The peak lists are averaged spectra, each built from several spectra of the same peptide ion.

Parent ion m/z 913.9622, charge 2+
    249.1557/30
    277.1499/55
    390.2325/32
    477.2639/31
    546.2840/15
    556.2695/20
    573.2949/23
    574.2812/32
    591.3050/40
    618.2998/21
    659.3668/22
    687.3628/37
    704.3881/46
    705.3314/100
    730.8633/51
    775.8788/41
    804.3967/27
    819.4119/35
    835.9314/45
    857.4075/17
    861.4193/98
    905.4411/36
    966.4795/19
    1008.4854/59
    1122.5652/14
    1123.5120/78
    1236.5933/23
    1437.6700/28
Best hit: LYISNLDFGVSNEDIK
Certainty: high
Molecular formula: C82H127N19O28
Calculated monoisotopic mass: 1825.9098 Da
Explained intensity: 86%
Residues the ladder does not order: N12-K16
Identified fragments:
m/z 249.1557: a2
m/z 277.1499: b2
m/z 390.2325: b3
m/z 477.2639: b4
m/z 573.2949: b5-H2O
m/z 574.2812: b5-NH3
m/z 591.3050: b5
m/z 618.2998: y5
m/z 687.3628: b6-NH3
m/z 704.3881: b6
m/z 705.3314: y6
m/z 775.8788: y14++
m/z 804.3967: y7
m/z 819.4119: b7
m/z 857.4075: y15++
m/z 861.4193: y8
m/z 905.4411: prec-NH3++
m/z 966.4795: b8
m/z 1008.4854: y9
m/z 1122.5652: b10
m/z 1123.5120: y10
m/z 1236.5933: y11
m/z 1437.6700: y13

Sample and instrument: Derived from Zea mays. Fragmentation = CID.